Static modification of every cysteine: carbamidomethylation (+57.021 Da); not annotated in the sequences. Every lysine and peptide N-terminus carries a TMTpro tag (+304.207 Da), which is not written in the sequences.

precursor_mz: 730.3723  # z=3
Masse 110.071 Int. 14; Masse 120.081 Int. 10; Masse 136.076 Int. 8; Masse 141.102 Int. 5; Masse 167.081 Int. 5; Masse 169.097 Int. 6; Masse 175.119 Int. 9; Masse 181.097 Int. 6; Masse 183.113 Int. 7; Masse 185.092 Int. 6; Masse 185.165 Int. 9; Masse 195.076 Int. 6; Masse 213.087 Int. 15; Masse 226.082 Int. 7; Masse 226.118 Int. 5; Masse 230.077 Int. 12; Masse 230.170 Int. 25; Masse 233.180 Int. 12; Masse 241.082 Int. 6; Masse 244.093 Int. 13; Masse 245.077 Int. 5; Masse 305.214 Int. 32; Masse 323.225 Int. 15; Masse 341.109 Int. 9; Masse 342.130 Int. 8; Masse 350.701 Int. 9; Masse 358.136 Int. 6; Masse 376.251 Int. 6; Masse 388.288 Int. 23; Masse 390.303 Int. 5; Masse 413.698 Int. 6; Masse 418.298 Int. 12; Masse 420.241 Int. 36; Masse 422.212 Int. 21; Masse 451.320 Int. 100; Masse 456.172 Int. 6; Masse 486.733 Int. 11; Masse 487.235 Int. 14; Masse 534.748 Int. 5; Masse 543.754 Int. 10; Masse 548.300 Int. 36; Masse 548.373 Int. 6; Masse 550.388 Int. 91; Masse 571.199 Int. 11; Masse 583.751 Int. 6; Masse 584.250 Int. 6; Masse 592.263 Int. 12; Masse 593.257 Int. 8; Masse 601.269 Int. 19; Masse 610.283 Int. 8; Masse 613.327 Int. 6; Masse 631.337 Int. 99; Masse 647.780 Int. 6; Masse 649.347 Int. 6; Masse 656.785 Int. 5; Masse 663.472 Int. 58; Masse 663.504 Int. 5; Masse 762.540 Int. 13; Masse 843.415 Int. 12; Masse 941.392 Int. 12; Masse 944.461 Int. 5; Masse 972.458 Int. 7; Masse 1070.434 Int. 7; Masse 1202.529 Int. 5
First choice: DQT[+79.9663]PDENDQVIVK (99%)
Modified residues: phosphorylation on T3
Elemental formula: C78[13C]14H152N19[15N]4O35P
Theoretical neutral mass: 2188.0910 Da
Precursor mass error: +1.9 ppm
Intensity explained: 61%
Cleavages seen: 8 of 12
Source protein: Insulin-like growth factor 2 mRNA-binding protein 1 (IGF2BP1, Q9NZI8)
Residues: 526-538
Matched peaks: 185.092 is PD-CO internal | 213.087 is PD internal | 226.082 is EN-H2O internal | 230.077 is ND internal | 244.093 is EN internal | 245.077 is DE internal | 305.214 is tag ion | 342.130 is PDE internal | 358.136 is NDQ internal | 420.241 is b1 | 451.320 is y1 | 456.172 is PDEN internal | 548.300 is b2 | 550.388 is y2 | 571.199 is PDEND internal | 631.337 is b3-H3PO4 | 663.472 is y3 | 762.540 is y4 | 843.415 is b5-H3PO4 | 941.392 is b5 | 972.458 is b6-H3PO4 | 1070.434 is b6

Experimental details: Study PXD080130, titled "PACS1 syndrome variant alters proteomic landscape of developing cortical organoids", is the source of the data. Species: Homo sapiens. Organoids were sonicated and digested with trypsin on S-Traps, then labelled in five TMTpro 16-plexes with a pooled reference channel. Peptides were split for high-pH reverse-phase fractionation (8 fractions) and Fe-NTA phosphopeptide enrichment (5 fractions), then analysed on an Orbitrap Fusion Lumos. Sample conditions: material: cortical organoids. Protease for the digest: trypsin. Instrument = Orbitrap Fusion Lumos; fragmentation = HCD.